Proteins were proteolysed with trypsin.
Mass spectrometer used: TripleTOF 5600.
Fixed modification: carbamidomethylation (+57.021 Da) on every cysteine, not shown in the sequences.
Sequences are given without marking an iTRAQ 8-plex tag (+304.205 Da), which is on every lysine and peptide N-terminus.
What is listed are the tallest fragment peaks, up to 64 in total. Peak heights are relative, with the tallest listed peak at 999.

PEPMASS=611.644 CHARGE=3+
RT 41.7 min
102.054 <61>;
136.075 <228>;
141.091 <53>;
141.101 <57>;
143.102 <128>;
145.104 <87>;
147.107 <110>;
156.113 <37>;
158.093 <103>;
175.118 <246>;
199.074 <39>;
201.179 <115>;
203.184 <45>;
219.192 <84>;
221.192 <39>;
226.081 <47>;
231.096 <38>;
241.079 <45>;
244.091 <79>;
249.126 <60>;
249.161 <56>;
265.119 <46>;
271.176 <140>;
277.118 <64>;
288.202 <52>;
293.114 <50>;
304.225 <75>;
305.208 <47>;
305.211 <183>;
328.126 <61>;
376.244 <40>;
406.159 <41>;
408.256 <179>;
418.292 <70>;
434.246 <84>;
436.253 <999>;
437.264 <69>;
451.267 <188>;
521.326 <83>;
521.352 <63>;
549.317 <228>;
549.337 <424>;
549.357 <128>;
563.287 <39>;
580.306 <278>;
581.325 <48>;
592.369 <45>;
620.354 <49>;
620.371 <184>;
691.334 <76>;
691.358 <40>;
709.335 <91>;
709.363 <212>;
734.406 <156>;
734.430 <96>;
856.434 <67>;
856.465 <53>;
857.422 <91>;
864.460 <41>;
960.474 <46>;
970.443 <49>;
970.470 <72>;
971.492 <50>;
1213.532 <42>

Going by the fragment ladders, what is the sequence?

Precursor m/z 611.644, charge 3+, neutral mass 1831.910 Da.

y ladder (C-terminus first), start = water + proton (19.018):
y1 175.118: +156.100 = R
y2 288.202: +113.084 = L/I
y3 451.267: +163.065 = Y
y4 580.306: +129.039 = E
y5 709.363: +129.057 = E
y6 856.434: +147.071 = F
y7 970.470: +114.036 = N
Taking the last y ion from MH+ leaves 862.45 = unidentified residues

b series, reading in from the N-terminus, initial value a proton (1.007):
b1 436.253: +435.246 = M with the terminal +304.21
b2 549.337: +113.084 = L/I
b3 620.371: +71.034 = A
b4 734.406: +114.035 = N

Joining the ladders at b 734.406 and y 970.470: 129.05 = E

The peptide that matches is MLANENFEEYLR, with a calculated mass of 1831.908 Da. Telling L from I takes more than these masses.

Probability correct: 99%
Explained peaks:
| m/z | ion |
|---|---|
| 436.25 | b1+ |
| 549.34 | b2+ |
| 580.31 | y4+ |
| 175.12 | y1+ |
| 136.08 | imm Y |
| 709.36 | y5+ |
| 451.27 | y3+ |
| 620.37 | b3+ |
| 305.21 | intact tag |
| 408.26 | a1+ |
| 734.41 | b4+ |
| 271.18 | y2-NH3+ |
| 158.09 | y1-NH3+ |
| 434.25 | y3-NH3+ |
| 244.09 | internal-NE |
| 691.33 | y5-H2O+ |
| 970.47 | y7+ |
| 856.43 | y6+ |
| 277.12 | internal-FE |
| 521.35 | a2+ |
| 102.05 | imm E |
| 288.20 | y2+ |
| 293.11 | internal-EY |
| 226.08 | internal-NE-H2O |
| 960.47 | b6-NH3+ |
| 265.12 | internal-EY-CO |
| 592.37 | a3+ |
| 1213.53 | y9+ |
| 406.16 | internal-FEE |
| 563.29 | y4-NH3+ |